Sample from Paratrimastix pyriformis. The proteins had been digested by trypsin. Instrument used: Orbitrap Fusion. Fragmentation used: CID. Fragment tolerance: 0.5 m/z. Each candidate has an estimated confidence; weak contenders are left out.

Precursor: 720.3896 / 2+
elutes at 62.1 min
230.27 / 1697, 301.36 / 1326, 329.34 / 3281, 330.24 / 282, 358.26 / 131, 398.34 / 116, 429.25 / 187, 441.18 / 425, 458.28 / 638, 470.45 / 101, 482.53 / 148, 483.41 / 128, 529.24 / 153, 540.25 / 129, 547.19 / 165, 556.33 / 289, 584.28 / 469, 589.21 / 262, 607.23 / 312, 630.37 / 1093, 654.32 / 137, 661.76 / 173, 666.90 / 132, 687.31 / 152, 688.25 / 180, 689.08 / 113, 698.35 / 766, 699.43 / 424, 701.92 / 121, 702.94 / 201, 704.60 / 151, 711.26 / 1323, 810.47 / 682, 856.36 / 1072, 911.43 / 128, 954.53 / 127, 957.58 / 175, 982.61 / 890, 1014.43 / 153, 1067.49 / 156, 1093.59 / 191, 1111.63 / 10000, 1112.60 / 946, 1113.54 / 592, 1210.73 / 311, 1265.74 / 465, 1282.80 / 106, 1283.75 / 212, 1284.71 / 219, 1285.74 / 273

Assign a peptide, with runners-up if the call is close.
(tmt)-VPGTPETAPGER (high, 99%)

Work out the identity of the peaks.
1111.63,y11
329.34,b1
301.36,a1
711.26,precursor-18^2
630.37,y6
856.36,y8
1112.60,y11+i
982.61,b8
810.47,b6
458.28,y4
584.28,b4
1265.74,b11
441.18,y4-17

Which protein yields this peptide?
DUF2428 domain-containing protein (PAPYR_1217, A0ABQ8UUE0), residues 699 to 710.

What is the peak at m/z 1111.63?
The peak at m/z 1111.63 is y11: the last 11 residues (PGTPETAPGER), charge 1+.

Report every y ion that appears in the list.
y4, y6, y8 and y11.

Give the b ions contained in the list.
b1, b4, b6, b8 and b11.